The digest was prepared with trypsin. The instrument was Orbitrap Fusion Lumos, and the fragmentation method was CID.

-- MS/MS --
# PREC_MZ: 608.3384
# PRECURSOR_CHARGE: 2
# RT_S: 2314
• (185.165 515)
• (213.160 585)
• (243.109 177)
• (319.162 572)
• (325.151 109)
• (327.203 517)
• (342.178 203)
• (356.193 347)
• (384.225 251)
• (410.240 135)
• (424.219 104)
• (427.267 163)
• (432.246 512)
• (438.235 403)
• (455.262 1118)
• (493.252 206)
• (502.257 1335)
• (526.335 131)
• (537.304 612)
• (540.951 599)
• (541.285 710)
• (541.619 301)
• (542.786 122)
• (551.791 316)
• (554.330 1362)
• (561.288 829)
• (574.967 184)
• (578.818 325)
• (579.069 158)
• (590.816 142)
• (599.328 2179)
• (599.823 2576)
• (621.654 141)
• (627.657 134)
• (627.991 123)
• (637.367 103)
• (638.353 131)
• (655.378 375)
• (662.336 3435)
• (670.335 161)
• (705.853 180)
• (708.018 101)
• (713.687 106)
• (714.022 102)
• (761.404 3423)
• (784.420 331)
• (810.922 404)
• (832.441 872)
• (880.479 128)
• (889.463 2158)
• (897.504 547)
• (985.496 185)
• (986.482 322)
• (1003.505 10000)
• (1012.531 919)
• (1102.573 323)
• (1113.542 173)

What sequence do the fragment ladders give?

For the precursor at m/z 608.3384 in charge state 2+, the neutral mass is 1214.662 Da.

Reading from the C-terminal end, the y series starts at water plus a proton (19.018):
y ion 319.162: +300.144 = an unassigned stretch
y ion 432.246: +113.084 = L/I
y ion 561.288: +129.042 = E
y ion 662.336: +101.048 = T
y ion 761.404: +99.068 = V
y ion 832.441: +71.037 = A
y ion 889.463: +57.022 = G
y ion 1003.505: +114.042 = N
y ion 1102.573: +99.068 = V
Taking the last y ion from MH+ leaves 113.10 = L/I

b series | from N-terminus | start H+ (1.007):
b2 213.160: +212.153 = a gap that fits L/I + V (order open)
b3 327.203: +114.043 = N
b4 384.225: +57.022 = G
b5 455.262: +71.037 = A
b6 554.330: +99.068 = V
b7 655.378: +101.048 = T
b8 784.420: +129.042 = E
b9 897.504: +113.084 = L/I
b10 1012.531: +115.027 = D
From the last b ion to the whole peptide (MH+, less water): 185.13 = a gap that fits G + K (order open)

So far the sequence reads LVNGAVTELD(185.13 Da), with masses in place of the unread parts. L is written for L/I.

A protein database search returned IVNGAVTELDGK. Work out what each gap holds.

185.13 Da is GK, whose residues add up to 185.116.
The peptide's calculated mass is 1214.651 Da.

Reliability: good, 90%
Fragment ions:
mz,ion
1003.505,y10
662.336,y6
761.404,y7
599.823,precursor-NH3^2+
599.328,precursor-H2O^2+
889.463,y9
554.330,b6
502.257,y10^2+
455.262,b5
1012.531,b10
832.441,y8
561.288,y5
537.304,b6-NH3
213.160,b2
319.162,y3
897.504,b9
327.203,b3
185.165,a2
432.246,y4
438.235,b5-NH3
655.378,b7
784.420,b8
1102.573,y11
986.482,y10-NH3
551.791,y11^2+
384.225,b4
493.252,y10-H2O^2+
342.178,internal-VNGA
985.496,y10-H2O
243.109,internal-NGA
427.267,a5
526.335,a6
638.353,b7-NH3
880.479,b9-NH3
542.786,y11-H2O^2+
637.367,b7-H2O